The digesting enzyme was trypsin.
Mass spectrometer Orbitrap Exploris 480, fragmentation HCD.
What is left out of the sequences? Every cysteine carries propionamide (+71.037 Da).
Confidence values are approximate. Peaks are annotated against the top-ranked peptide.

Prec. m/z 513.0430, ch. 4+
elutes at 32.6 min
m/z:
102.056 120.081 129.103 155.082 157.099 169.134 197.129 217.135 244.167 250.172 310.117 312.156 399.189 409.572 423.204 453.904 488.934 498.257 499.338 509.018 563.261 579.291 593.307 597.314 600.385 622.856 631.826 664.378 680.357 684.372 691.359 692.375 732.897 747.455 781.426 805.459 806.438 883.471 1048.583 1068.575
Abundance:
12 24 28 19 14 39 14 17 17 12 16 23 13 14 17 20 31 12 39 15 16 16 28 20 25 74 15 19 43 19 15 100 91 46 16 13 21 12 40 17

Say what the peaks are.
499.338 y4; 250.172 y4 2+; 600.385 y5; 747.455 y6; 1048.583 y9; 622.856 y11 2+; 310.117 b3; 423.204 b4; 593.307 b6; 692.375 b7; 805.459 b8; 129.103 y1-H2O; 664.378 a7; 157.099 int(GV); 169.134 int(PV-CO); 197.129 int(PV); 312.156 int(PVD); 399.189 int(PVDS); 498.257 int(PVDSV); 120.081 Imm-F

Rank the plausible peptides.
GDHIIGVIPVDSVFTPVRK, probable

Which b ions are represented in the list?
b3, b4, b6, b7 and b8.

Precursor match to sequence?
We calculate m/z 513.0427, so the error is +0.5 ppm.